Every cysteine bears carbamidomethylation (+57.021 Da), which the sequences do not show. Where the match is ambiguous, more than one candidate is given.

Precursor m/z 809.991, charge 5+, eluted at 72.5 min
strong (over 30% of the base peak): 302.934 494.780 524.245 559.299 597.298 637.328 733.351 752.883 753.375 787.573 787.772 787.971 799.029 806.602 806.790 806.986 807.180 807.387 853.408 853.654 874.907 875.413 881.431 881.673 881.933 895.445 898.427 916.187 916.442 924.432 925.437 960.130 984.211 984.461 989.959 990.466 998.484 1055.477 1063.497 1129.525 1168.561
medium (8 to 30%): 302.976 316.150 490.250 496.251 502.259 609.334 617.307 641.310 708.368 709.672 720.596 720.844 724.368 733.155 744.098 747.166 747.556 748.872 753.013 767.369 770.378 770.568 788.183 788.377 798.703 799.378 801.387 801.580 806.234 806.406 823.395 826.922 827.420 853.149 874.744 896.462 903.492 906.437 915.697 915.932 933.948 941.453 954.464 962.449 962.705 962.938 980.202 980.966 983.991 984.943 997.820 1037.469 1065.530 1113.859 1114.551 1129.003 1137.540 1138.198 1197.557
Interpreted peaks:
y_18^2	1063.50
y_16^2	925.44
y_13^2	752.88
y_17^2 isotope	990.47
y_15^2 isotope	875.41
y_16-H2O^2	916.44
b_10	1055.48
y_8^2	494.78
y_25^3	960.13
y_17^2	989.96
b_17^3	597.30
y_15^2	874.91
y_23^3	898.43
b_6	637.33
b_17^2	895.45
b_9	924.43
b_5	524.25
y_9^2	559.30
b_11	1168.56
a_5	496.25
y_14-H2O^2	801.39
y_19^2	1129.00
y_20^2	1197.56
b_8	823.40
b_16^2 isotope	827.42
y_17-H2O^2	980.97
y_13^3	502.26
b_10-H2O	1037.47
y_12^2	724.37
y_19^3	753.01
b_16^2	826.92
y_20^3	798.70
b_9-H2O	906.44
y_26^3	997.82
y_16^3	617.31
a_6	609.33
y_22^3	874.74
b_3	316.15
b_7	708.37
Top candidate: ISDAHLADTMIGKAVEHMFETEDGSKDEWRGMVLAR, almost certain
Modified residues: none
Calculated mass: 4044.9132 Da
Share of listed intensity explained: 46%
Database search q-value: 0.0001
Protein: Spindlin-1 (SPIN1, Q9Y657)
Organism: Homo sapiens
Observed mass: 4044.919 Da
Order not shown by the fragments: I1-D3, A4-H5, G12-K13, V15-E16, E22-D23, S25-D27, W29-R36

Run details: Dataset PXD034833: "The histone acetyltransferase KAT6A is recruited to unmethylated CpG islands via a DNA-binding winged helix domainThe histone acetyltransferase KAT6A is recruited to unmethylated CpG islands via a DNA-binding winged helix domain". Sample organism: Homo sapiens. Sample details: strain: HEK293; material: cells; extract: FLAG immunoprecipitation. The sample was digested using trypsin. Mass spectrometer: Q Exactive HF. Fragmentation method: HCD.